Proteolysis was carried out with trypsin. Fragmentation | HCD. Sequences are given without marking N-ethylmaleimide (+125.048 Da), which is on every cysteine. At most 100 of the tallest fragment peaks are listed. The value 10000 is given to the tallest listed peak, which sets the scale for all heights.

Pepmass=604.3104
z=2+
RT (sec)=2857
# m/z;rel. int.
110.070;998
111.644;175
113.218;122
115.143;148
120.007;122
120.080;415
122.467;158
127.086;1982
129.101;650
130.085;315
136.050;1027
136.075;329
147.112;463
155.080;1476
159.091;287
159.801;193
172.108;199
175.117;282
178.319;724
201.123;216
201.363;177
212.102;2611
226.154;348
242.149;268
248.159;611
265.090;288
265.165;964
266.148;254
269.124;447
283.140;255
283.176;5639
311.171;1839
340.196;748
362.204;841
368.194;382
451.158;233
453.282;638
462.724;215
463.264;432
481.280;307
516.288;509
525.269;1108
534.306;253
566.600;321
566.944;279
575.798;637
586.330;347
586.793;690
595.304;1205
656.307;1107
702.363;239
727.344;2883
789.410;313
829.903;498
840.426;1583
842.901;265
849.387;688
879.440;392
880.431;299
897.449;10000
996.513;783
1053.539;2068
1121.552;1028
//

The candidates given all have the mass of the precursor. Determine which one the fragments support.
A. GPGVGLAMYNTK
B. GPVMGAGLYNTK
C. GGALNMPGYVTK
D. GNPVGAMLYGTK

GPGVGLAMYNTK, candidate A. For the b and y ions, the match counts are 16 for A, 7 for B, 3 for C and 6 for D.

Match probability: 99%
Peak identities:
ion	m/z
y1	147.112
y2	248.159
y3	362.204
y4	525.269
y5	656.307
y6	727.344
y7	840.426
y8	897.449
y9	996.513
y10	1053.539
y11++	575.798
b2	155.080
b3	212.102
b4	311.171
b5	368.194
b6	481.280
y1-H2O	129.101
y1-NH3	130.085
y8-H2O	879.440
y8-NH3	880.431
b6-H2O	463.264
b7-H2O	534.306
a2	127.086
a4	283.176
a5	340.196
a6	453.282
prec-H2O++	595.304
int(GLA)	242.149
imm(Y)	136.075